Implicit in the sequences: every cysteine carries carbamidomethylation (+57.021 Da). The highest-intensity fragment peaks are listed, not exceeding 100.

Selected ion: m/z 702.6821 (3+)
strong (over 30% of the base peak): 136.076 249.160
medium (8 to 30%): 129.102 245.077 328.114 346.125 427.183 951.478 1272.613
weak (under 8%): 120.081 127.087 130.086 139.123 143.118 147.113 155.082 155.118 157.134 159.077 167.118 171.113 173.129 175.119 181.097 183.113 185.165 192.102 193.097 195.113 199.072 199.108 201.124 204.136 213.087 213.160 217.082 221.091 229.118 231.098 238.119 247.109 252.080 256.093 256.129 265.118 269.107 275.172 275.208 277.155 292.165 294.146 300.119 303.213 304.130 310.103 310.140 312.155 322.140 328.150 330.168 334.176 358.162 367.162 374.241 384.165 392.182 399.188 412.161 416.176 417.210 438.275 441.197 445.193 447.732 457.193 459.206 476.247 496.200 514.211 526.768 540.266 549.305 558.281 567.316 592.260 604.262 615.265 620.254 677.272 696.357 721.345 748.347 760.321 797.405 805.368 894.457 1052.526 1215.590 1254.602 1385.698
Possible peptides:
- YLDETVLGYTGPTEEYKK 99%
Chemical formula: C96H144N20O33; Intensity explained: 84%; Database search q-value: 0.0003; Taxon: Treponema denticola; Order taken from the database: Y1-L2, E4-V6
Fragment matches: 127.087 internal GP-28; 129.102 y1-18; 130.086 y1-17; 136.076 imm(Y); 143.118 internal LG-28; 147.113 y1; 155.082 internal GP; 159.077 internal TG; 171.113 internal LG; 173.129 internal TV-28; 181.097 internal PT-18; 183.113 internal TV-18; 185.165 internal VL-28; 193.097 internal GY-28; 199.108 internal PT; 201.124 internal TV; 213.087 internal ET-18; 213.160 internal VL; 217.082 internal DE-28; 221.091 internal GY; 229.118 internal LD; 231.098 internal ET; 238.119 internal TGP-18; 245.077 internal DE; 247.109 internal YT-18; 249.160 a2; 256.129 internal TGP; 265.118 internal YT; 275.208 y2; 277.155 b2; 292.165 internal YK; 304.130 internal GYT-18; 310.140 internal PTE-18; 312.155 internal ETV-18; 322.140 internal GYT; 328.114 internal DET-18; 328.150 internal PTE; 330.168 internal ETV; 334.176 internal LGY; 346.125 internal DET; 358.162 internal LDE; 392.182 b3; 438.275 y3; 445.193 internal DETV; 447.732 y7^2+; 457.193 internal PTEE; 459.206 internal LDET; 476.247 y8^2+; 526.768 y9^2+; 549.305 y4-18; 567.316 y4; 604.262 b5-18; 620.254 internal PTEEY; 696.357 y5; 721.345 b6; 748.347 internal PTEEYK; 797.405 y6; 894.457 y7; 951.478 y8; 1052.526 y9; 1215.590 y10; 1254.602 y11-18; 1272.613 y11; 1385.698 y12

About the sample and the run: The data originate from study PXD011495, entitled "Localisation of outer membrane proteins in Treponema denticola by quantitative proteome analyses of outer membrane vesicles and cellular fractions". Species sampled: Treponema denticola ATCC 35405. The sample: strain: ATCC 35405. Protein digestion was performed with trypsin. Instrument: Q Exactive (fragmentation by HCD).